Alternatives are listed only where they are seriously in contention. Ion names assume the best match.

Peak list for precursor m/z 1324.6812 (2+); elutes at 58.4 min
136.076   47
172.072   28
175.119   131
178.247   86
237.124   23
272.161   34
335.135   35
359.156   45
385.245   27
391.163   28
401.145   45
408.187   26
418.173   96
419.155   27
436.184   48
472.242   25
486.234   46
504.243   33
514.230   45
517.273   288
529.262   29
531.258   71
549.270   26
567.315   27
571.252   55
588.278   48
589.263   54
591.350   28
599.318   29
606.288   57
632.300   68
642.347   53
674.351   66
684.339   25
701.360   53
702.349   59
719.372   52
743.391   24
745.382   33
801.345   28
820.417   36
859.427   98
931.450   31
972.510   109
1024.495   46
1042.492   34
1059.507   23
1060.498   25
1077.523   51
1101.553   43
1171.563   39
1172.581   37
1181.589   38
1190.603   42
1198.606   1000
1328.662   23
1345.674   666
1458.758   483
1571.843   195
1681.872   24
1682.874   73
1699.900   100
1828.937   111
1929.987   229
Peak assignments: y10 = 1198.61, y11 = 1345.67, y12 = 1458.76, y4 = 517.27, y16 = 1929.99, y13 = 1571.84, y1 = 175.12, y15 = 1828.94, y8 = 972.51, y14 = 1699.90, y7 = 859.43, b4-18 = 418.17, y14-17 = 1682.87, b5-18 = 531.26, y5 = 632.30, b7-17 = 702.35, b6 = 606.29, b6-17 = 589.26, b7-18 = 701.36, b7 = 719.37, b10 = 1077.52, b4 = 436.18, b6-18 = 588.28, imm Y = 136.08, TEQ internal = 359.16, y9 = 1101.55, b11 = 1190.60, y10-17 = 1181.59, b8 = 820.42, b3 = 335.14, TLG internal = 272.16, y6 = 745.38, b9-18 = 931.45, b2 = 172.07, PEINI internal = 567.32, TLGI internal = 385.25, b4-17 = 419.16, a4 = 408.19, b5 = 549.27, ITEQ internal = 472.24, b10-17 = 1060.50, b10-18 = 1059.51
Top candidate: GNYTLGITEQIIFPEINIDQVDR (prob. 99%)
PTMs: none
Mass error: -0.6 ppm
Cleavages seen: 19 of 22
Protein match: Large ribosomal subunit protein uL5 (rplE, A0A0H5B2S4)
Organism: Prevotella intermedia
Stretches of unproven order: G1-N2, Q20-D22

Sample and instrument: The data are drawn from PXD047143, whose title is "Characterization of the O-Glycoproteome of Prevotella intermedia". Material from Prevotella intermedia ATCC 25611 = DSM 20706 was analysed. The sample: strain: ATCC 25611. Digestion protease: trypsin. Measured on Orbitrap Fusion Lumos.